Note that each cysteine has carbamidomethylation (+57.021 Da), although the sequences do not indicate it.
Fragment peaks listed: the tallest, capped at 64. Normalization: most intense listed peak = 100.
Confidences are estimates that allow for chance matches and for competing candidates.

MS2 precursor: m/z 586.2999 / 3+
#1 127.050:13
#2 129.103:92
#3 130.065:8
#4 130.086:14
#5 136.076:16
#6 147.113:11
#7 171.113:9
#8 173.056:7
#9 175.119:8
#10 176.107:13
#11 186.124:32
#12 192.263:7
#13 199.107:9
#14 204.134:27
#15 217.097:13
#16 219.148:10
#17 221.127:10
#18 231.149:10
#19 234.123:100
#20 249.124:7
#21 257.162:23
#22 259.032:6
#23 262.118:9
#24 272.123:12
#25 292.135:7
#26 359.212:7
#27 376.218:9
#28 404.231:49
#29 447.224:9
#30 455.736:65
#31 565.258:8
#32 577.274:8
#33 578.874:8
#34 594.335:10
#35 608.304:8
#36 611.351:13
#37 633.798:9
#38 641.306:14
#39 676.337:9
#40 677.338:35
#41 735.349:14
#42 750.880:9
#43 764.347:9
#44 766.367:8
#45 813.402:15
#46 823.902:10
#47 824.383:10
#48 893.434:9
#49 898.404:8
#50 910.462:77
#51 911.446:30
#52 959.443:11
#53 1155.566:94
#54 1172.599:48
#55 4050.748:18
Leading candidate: AGKFPTPVSHSDDLTGK
Match confidence: 90%
Calculated monoisotopic mass: 1755.8792 Da
Matched intensity: 37%
Cleavages seen: 7 of 16
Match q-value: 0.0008
From protein: Ribosomal protein (SMACR_06705, A0A8S8ZX73)
Residues: 131-147
Protein's organism: Sordaria macrospora
Measured neutral mass: 1755.878 Da
Order not fixed by the main ion series: A1-K3, P5-T6, P7-V8, S9-H10, S11-T15
Fragment annotation: 129.103 (y1-H2O); 130.086 (y1-NH3); 147.113 (y1); 186.124 (y2-H2O); 204.134 (y2); 257.162 (b3); 404.231 (b4); 677.338 (y13^2); 735.349 (y7); 750.880 (y14^2); 959.443 (y9); 1155.566 (y11)

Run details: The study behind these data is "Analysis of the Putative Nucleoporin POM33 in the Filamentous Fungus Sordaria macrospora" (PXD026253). Species: Sordaria macrospora. The proteins were cleaved with trypsin. Spectra from Q Exactive HF. Multiply charged fragments may be listed at their singly charged m/z, since the data were charge-deconvoluted.